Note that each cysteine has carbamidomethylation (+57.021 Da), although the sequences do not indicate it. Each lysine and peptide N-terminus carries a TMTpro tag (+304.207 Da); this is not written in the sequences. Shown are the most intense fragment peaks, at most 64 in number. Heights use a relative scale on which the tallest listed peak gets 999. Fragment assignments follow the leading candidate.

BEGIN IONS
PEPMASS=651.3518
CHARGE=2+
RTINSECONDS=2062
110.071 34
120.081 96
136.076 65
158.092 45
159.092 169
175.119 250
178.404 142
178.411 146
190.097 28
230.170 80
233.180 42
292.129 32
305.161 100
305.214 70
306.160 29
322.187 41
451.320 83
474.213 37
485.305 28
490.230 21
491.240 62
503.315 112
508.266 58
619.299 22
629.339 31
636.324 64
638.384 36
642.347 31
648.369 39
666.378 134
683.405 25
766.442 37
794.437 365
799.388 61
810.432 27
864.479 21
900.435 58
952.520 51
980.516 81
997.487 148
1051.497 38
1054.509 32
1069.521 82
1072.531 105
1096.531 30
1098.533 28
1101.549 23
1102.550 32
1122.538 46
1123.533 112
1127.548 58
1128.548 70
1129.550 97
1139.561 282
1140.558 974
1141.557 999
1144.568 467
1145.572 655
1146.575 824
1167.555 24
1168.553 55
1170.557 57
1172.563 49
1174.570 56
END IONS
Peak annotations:
175.119 → y1
322.187 → y2
508.266 → y3
636.324 → y4
799.388 → y5
900.435 → y6
503.315 → b2
666.378 → b3
794.437 → b4
980.516 → b5
158.092 → y1-17
305.161 → y2-17
491.240 → y3-17
619.299 → y4-17
485.305 → b2-18
648.369 → b3-18
638.384 → a3
766.442 → a4
952.520 → a5
642.347 → prec-18^2
120.081 → immonium F
136.076 → immonium Y
159.092 → immonium W
305.214 → cleaved tag
Peptide: PTYQWFR, firm, 99%
PTMs: only the fixed ones; Chemical formula: C57[13C]7H89N13[15N]2O14; Matched intensity: 25%; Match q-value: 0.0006; From protein: Inactive tyrosine-protein kinase 7 (PTK7, Q13308); Residues: 158-164; Observed mass: 1300.689 Da; Order not fixed by the main ion series: none

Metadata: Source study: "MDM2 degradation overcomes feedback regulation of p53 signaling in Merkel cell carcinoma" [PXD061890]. The sample comes from Homo sapiens. The digesting enzyme was trypsin. Instrument and fragmentation method: Orbitrap Fusion Lumos, HCD.